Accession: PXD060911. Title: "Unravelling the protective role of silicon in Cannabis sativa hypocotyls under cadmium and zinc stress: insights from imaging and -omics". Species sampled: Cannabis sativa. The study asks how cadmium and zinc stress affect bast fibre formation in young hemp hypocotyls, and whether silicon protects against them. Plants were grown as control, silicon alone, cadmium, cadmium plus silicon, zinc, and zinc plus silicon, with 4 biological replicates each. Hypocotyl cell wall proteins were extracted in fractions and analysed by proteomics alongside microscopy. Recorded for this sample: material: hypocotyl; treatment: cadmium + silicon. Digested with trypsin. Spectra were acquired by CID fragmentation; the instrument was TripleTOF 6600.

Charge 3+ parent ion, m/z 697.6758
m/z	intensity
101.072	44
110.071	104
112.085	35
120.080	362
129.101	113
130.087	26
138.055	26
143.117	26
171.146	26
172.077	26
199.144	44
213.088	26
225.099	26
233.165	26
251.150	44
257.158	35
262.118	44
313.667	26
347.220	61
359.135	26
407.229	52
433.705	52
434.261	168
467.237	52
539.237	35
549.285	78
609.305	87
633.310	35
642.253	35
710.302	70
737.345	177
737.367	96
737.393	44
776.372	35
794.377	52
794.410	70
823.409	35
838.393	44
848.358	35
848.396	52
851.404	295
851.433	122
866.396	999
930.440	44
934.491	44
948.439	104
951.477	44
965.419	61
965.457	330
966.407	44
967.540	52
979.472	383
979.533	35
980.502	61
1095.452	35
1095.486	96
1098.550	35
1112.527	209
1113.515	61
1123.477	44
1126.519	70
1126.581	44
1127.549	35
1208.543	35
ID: GVLHSDQELFNGGSTDSTVK
Confidence: fairly confident
Other contenders: nothing close
Calculated mass: 2089.9916 Da; Mass error: +6.7 ppm; Cleavages seen: 9 of 19; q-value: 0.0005; Protein: Peroxidase (LOC115702218, A0A803QSK5); Position in protein: 261-280; Protein's organism: Cannabis sativa; Measured neutral mass: 2090.006 Da
Peak annotations: 101.07 = imm(Q); 110.07 = imm(H); 120.08 = imm(F); 129.10 = a2; 130.09 = y1-NH3; 225.10 = HS internal; 251.15 = LH internal; 262.12 = FN internal; 433.71 = b8++; 434.26 = y4; 549.29 = y5; 609.31 = b6; 633.31 = y6-NH3; 737.37 = b7; 776.37 = y8-H2O; 794.38 = y8; 848.40 = b8-H2O; 851.40 = y9; 866.40 = b8; 948.44 = y10-NH3; 965.46 = y10; 979.47 = b9; 1095.49 = y11-NH3; 1112.53 = y11